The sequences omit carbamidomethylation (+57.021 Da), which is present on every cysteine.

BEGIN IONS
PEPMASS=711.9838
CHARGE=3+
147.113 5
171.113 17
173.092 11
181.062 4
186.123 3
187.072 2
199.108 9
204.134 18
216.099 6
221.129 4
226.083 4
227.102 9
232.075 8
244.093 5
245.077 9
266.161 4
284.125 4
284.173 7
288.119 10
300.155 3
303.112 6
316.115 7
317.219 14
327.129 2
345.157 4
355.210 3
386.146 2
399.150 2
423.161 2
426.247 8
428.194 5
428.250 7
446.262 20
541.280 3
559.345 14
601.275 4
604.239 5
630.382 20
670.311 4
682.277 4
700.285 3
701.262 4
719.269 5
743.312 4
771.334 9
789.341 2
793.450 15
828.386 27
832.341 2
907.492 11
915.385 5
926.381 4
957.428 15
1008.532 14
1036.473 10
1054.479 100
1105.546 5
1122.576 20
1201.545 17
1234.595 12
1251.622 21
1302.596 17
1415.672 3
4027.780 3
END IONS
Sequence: TADEACALTFPEGTEDAAHK
How sure: confident
Theoretical neutral mass: 2132.9321 Da; Protein: Elongation factor Tu (BJF96_g1463, A0A2J8D5X0); Position in protein: 378-397; Species: Verticillium dahliae; Neutral mass: 2132.930 Da
Peak identities: 147.113 [y(1)]; 173.092 [b(2)]; 187.072 [int(AD)]; 199.108 [int(PE-CO)]; 227.102 [int(PE)]; 232.075 [int(AC)]; 245.077 [int(DE)]; 266.161 [y(2)-H2O]; 284.125 [int(PEG)]; 284.173 [y(2)]; 288.119 [b(3)]; 303.112 [int(ACA)]; 316.115 [int(ADE)]; 345.157 [int(CAL)]; 355.210 [y(3)]; 399.150 [b(4)-H2O]; 426.247 [y(4)]; 541.280 [y(5)]; 601.275 [y(11) 2+]; 670.311 [y(6)]; 701.262 [b(7)-H2O]; 719.269 [b(7)]; 828.386 [y(8)]; 832.341 [b(8)]; 915.385 [b(9)-H2O]; 957.428 [y(9)]; 1036.473 [y(10)-H2O]; 1054.479 [y(10)]; 1201.545 [y(11)]; 1302.596 [y(12)]; 1415.672 [y(13)]

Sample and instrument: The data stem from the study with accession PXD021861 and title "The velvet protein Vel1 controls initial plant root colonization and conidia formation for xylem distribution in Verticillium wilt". This one is from Verticillium dahliae JR2. Sample details: strain: JR2; material: mycelium; medium: potato dextrose medium; time: 72 h growth; extract: GFP-Trap affinity pull-down. Protease: trypsin. What were the spectra measured on? Q Exactive HF. Multiply charged fragments may be listed at their singly charged m/z, since the data were charge-deconvoluted.